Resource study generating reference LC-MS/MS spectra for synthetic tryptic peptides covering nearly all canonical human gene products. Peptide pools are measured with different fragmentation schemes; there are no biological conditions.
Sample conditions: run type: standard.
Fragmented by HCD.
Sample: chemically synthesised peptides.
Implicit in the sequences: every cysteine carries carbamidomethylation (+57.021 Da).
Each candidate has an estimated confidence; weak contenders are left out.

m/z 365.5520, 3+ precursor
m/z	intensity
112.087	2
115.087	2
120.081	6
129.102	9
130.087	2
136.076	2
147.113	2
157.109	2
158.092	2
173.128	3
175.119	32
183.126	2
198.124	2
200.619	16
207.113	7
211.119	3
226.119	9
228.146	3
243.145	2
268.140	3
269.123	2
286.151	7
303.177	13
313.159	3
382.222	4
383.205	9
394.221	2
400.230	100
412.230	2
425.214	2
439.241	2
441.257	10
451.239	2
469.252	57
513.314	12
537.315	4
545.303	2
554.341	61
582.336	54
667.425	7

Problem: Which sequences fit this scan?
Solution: RAPSGLLPQR
Match probability: 0.99

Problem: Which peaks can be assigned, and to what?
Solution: imm(R-NH3) 112.087; y1-H2O 157.109; y1-NH3 158.092; y1 175.119; PQ-CO internal 198.124; y3^2 200.619; b2-NH3 211.119; PQ internal 226.119; b2 228.146; y2-NH3 286.151; y2 303.177; y3-H2O 382.222; y3-NH3 383.205; b4-H2O 394.221; y3 400.230; b4 412.230; a5 441.257; b5-H2O 451.239; b5 469.252; y4 513.314; a6 554.341; b6 582.336

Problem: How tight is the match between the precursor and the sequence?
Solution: The calculated m/z equals 365.5525; accordingly, the error equals -1.3 ppm.

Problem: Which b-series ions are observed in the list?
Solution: b2, b4, b5 and b6.

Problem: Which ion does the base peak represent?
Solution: m/z 400.230 is labelled y3, which refers to the last 3 residues (PQR), charge 1+.